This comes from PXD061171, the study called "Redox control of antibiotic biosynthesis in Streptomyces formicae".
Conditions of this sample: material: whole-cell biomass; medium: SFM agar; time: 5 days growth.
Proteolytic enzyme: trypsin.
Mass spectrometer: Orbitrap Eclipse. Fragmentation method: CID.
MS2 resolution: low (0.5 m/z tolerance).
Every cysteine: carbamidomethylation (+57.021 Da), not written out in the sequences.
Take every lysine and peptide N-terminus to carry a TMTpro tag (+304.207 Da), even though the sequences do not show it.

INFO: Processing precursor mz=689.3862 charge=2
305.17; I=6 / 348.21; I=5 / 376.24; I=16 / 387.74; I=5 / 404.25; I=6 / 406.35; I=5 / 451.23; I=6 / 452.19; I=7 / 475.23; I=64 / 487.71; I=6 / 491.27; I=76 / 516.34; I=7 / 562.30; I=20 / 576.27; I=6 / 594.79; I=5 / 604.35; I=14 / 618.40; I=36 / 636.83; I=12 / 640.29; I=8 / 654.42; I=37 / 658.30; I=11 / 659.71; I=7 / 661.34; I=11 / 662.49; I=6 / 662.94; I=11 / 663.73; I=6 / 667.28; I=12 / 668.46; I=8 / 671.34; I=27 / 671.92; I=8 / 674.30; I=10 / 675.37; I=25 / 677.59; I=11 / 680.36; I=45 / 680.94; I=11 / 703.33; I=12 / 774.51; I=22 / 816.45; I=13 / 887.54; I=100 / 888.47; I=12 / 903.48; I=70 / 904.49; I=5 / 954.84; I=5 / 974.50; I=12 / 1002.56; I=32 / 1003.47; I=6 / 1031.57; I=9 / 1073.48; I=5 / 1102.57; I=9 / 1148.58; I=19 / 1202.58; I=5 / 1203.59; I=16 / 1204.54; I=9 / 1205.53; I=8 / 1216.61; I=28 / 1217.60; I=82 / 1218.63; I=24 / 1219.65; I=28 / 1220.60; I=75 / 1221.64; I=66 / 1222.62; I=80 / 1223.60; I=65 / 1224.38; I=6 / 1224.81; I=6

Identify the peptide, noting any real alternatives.
ADALVEAGATR
Confidence in the match: 99%

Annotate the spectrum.
y9: 887.54
b2: 491.27
b6: 903.48
y5: 475.23
prec-H2O^2: 680.36
y10: 1002.56
b4: 675.37
b5: 774.51
b3: 562.30
b10: 1203.59
b1: 376.24
y6: 604.35
y8: 816.45
y7: 703.33
b7: 974.50
y9 13C: 888.47
b9: 1102.57
b10 13C: 1204.54
b8: 1031.57
y4: 404.25
y10 13C: 1003.47
b6 13C: 904.49
a1: 348.21

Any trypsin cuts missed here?
It has none.